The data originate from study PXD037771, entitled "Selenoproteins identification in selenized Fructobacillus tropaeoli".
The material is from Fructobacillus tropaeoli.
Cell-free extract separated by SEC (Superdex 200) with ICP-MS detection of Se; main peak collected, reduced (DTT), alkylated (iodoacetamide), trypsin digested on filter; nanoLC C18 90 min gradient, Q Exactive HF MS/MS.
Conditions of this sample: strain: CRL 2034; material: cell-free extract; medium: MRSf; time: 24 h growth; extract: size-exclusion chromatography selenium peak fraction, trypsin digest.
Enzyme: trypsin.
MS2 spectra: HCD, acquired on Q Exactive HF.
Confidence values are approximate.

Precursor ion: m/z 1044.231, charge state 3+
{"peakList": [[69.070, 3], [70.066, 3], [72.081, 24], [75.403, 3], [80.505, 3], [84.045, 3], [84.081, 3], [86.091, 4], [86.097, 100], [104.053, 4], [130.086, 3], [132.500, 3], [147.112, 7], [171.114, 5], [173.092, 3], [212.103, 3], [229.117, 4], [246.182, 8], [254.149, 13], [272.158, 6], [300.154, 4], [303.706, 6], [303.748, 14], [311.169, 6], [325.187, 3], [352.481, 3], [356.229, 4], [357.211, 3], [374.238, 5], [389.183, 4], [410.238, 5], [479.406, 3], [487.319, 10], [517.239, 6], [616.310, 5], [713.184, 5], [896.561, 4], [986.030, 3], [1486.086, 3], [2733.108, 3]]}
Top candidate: VGMTQVFTESGELIAVTAVEATPNVVLQVK - 90%
Chemical formula: C139H232N34O45S
Explained intensity: 81%
Cleavages seen: 8 of 29
Order taken from the database: V1-T4, F7-T22, P23-V26
Identified fragments: [(147.112, "y1"), (246.182, "y2"), (374.238, "y3"), (487.319, "y4"), (896.561, "y8"), (389.183, "b4"), (517.239, "b5"), (616.310, "b6"), (130.086, "y1-NH3"), (356.229, "y3-H2O"), (357.211, "y3-NH3"), (171.114, "int. AV"), (173.092, "int. TA"), (212.103, "int. PN"), (229.117, "int. VE"), (254.149, "int. AVT-H2O"), (272.158, "int. AVT"), (300.154, "int. GEL"), (311.169, "int. PNV"), (410.238, "int. PNVV"), (70.066, "immonium P"), (72.081, "immonium V"), (84.045, "immonium E-H2O"), (84.081, "immonium K-NH3"), (86.097, "immonium L/I"), (104.053, "immonium M")]